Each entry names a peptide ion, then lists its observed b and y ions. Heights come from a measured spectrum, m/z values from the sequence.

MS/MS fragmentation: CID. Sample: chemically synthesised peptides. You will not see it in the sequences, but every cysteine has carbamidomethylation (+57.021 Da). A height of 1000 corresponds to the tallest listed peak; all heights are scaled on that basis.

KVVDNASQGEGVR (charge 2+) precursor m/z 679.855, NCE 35
228.171  33 = b2
274.187  9 = y2
314.177  16 = b6²⁺
323.169  2 = y6²⁺
327.239  69 = b3
331.209  175 = y3
402.204  2 = y8²⁺
442.266  451 = b4
450.233  6 = b9²⁺
459.225  5 = y9²⁺
460.251  36 = y4
514.754  2 = b10²⁺
516.739  6 = y10²⁺
517.273  245 = y5
543.265  2 = b11²⁺
556.309  22 = b5
566.273  13 = y11²⁺
615.807  38 = y12²⁺
627.346  84 = b6
645.331  117 = y6
714.378  45 = b7
732.363  465 = y7
803.401  291 = y8
842.437  57 = b8
899.458  32 = b9
917.444  1000 = y9
1028.501  119 = b10
1032.470  481 = y10
1085.522  14 = b11
1131.539  721 = y11
1184.591  64 = b12
1230.607  240 = y12

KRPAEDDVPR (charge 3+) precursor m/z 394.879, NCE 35
143.105  6 = b2²⁺
175.119  705 = y1
186.124  29 = y3²⁺
191.632  5 = b3²⁺
227.150  46 = b4²⁺
243.637  33 = y4²⁺
272.172  669 = y2
285.203  26 = b2
291.672  121 = b5²⁺
301.151  102 = y5²⁺
349.185  345 = b6²⁺
365.672  128 = y6²⁺
371.240  566 = y3
382.256  1000 = b3
401.190  40 = y7²⁺
449.717  307 = y8²⁺
453.293  285 = b4
456.233  235 = b8²⁺
486.267  342 = y4
504.759  112 = b9²⁺
527.767  177 = y9²⁺
582.336  53 = b5
601.294  281 = y5
697.363  6 = b6
730.337  19 = y6
801.374  9 = y7
898.427  3 = y8
1054.528  4 = y9

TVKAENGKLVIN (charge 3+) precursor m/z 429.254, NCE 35
133.061  124 = y1
165.113  1 = b3²⁺
200.631  2 = b4²⁺
201.123  48 = b2
246.145  20 = y2
265.153  4 = b5²⁺
329.218  6 = b3
345.213  2 = y3
350.685  16 = b7²⁺
379.232  24 = y7²⁺
414.732  43 = b8²⁺
458.297  3 = y4
471.274  9 = b9²⁺
520.809  61 = b10²⁺
529.298  34 = b5
543.319  68 = y10²⁺
577.351  1000 = b11²⁺
586.392  8 = y5
592.854  5 = y11²⁺
643.341  20 = b6
643.414  20 = y6
700.362  3 = b7
757.457  1 = y7
828.457  2 = b8
941.541  2 = b9
957.536  1 = y9
1040.610  1 = b10

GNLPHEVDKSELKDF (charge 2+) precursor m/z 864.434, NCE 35
281.113  2 = y2
285.156  12 = b3
374.193  2 = b7²⁺
382.208  9 = b4
409.208  126 = y3
431.706  2 = b8²⁺
491.248  25 = y8²⁺
495.754  1 = b9²⁺
519.267  52 = b5
522.292  115 = y4
603.791  43 = b11²⁺
605.304  4 = y10²⁺
648.310  148 = b6
651.335  84 = y5
660.333  265 = b12²⁺
673.833  110 = y11²⁺
722.359  882 = y12²⁺
724.381  807 = b13²⁺
738.367  96 = y6
747.378  204 = b7
778.901  122 = y13²⁺
781.894  1000 = b14²⁺
835.923  11 = y14²⁺
862.405  1 = b8
866.462  18 = y7
981.489  145 = y8
990.500  108 = b9
1077.532  36 = b10
1080.557  140 = y9
1206.575  294 = b11
1209.600  122 = y10
1319.659  359 = b12
1346.659  46 = y11
1443.711  120 = y12
1447.754  5 = b13
1556.796  2 = y13
1562.781  1 = b14

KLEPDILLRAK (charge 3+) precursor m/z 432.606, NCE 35
147.113  26 = y1
218.150  13 = y2
242.186  16 = b2
244.171  48 = y4²⁺
292.158  24 = b5²⁺
300.713  227 = y5²⁺
348.700  19 = b6²⁺
357.255  1000 = y6²⁺
371.229  44 = b3
374.251  105 = y3
405.242  6 = b7²⁺
461.784  5 = b8²⁺
463.295  403 = y8²⁺
468.282  5 = b4
487.335  575 = y4
527.816  162 = y9²⁺
539.835  36 = b9²⁺
575.353  156 = b10²⁺
583.309  411 = b5
584.358  775 = y10²⁺
600.419  245 = y5
696.393  271 = b6
713.503  26 = y6
809.477  23 = b7
828.530  3 = y7
922.561  1 = b8
925.583  20 = y8